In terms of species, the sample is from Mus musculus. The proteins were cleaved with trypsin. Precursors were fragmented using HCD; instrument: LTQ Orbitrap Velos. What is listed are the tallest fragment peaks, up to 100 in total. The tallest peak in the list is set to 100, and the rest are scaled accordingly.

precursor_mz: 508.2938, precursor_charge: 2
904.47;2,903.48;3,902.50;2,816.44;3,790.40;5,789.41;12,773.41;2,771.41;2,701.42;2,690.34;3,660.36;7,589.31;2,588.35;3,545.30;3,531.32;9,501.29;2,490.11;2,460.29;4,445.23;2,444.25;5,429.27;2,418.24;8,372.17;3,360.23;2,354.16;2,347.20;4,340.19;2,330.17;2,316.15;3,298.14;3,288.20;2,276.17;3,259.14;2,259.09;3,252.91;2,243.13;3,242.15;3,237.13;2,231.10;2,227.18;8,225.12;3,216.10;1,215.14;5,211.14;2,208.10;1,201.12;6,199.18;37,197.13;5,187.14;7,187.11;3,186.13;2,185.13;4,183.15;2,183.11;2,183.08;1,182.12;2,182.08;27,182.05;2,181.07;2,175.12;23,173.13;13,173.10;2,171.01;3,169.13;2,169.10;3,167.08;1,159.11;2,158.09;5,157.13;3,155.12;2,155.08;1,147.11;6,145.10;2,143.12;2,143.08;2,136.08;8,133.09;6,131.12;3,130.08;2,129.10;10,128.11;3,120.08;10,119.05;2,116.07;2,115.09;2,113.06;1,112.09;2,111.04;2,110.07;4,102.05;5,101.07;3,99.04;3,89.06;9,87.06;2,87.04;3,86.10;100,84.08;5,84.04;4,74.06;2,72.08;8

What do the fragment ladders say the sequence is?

The precursor has m/z 508.2938 and charge 2+, which gives a neutral mass of 1014.573 Da.

From the C-terminus, the y series, with water plus one proton (19.018) as its origin:
y1 175.12: +156.10 = R
y2 276.17: +101.05 = T
y3 347.20: +71.03 = A
y4 418.24: +71.04 = A
y5 531.32: +113.08 = L/I
y6 660.36: +129.04 = E
y7 789.41: +129.05 = E
y8 902.50: +113.09 = L/I
Step from the last y ion to MH+: 113.08 = L/I

The peptide comes out as LIEELAATR, calculated mass 1014.571 Da. The steps do not tell L from I, so the letters chosen there are not shown by the ladders.

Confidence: 0.99
Peak identities:
y(1): 175.12
y(2): 276.17
y(3): 347.20
y(4): 418.24
y(5): 531.32
y(6): 660.36
y(7): 789.41
y(8): 902.50
b(2): 227.18
y(1)-NH3: 158.09
y(2)-NH3: 259.14
y(3)-NH3: 330.17
y(7)-H2O: 771.41
a(2): 199.18
internal-AA-CO: 115.09
internal-AA: 143.08
internal-LA-CO: 157.13
internal-LA: 185.13
internal-IE-CO: 215.14
internal-IE-H2O: 225.12
internal-IE: 243.13
Imm-T: 74.06
Imm-E-H2O: 84.04
Imm-L/I: 86.10
Imm-E: 102.05
Imm-R-NH3: 112.09